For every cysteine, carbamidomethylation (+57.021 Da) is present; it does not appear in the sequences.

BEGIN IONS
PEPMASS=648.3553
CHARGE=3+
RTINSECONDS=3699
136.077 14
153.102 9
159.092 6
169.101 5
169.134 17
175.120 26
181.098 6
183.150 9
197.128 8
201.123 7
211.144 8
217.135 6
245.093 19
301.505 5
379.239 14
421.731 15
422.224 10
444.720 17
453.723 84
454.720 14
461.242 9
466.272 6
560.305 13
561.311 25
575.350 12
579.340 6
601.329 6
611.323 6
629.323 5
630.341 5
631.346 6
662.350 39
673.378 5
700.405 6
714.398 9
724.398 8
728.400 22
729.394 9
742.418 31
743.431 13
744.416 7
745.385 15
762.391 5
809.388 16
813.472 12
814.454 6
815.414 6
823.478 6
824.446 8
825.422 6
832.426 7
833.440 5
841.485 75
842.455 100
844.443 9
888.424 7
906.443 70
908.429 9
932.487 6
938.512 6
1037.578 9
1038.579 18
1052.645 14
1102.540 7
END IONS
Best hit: LPAPLSYVPVPM(ox)TGLTDR (secure, 99%)
Modifications: oxidation on M12 | Chemical formula: C88H143N21O26S | Error: +10.6 ppm | Intensity explained: 50% | Organism: Homo sapiens | Neutral mass: 1942.044 Da
Interpreted peaks: 136.077 is Imm-Y | 169.134 is internal VP-CO | 175.120 is y(1)+ | 183.150 is a(2)+ | 197.128 is internal VP | 201.123 is internal LS | 211.144 is b(2)+ | 379.239 is b(4)+ | 444.720 is y(8)-H2O++ | 453.723 is y(8)++ | 461.242 is internal PLSY | 466.272 is internal PAPLS | 662.350 is y(6)+ | 724.398 is b(7)-H2O+ | 742.418 is b(7)+ | 745.385 is y(7)-CH4SO+ | 809.388 is y(7)+ | 823.478 is b(8)-H2O+ | 841.485 is b(8)+ | 888.424 is y(8)-H2O+ | 906.443 is y(8)+

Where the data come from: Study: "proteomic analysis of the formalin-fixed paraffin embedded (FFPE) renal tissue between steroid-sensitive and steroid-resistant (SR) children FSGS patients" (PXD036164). The specimen is from Homo sapiens. Conditions of this sample: material: kidney biopsy, formalin-fixed paraffin-embedded; clinical group: focal segmental glomerulosclerosis (children). enzyme=trypsin. Peptides were fragmented with HCD and the spectra were recorded on Q Exactive HF.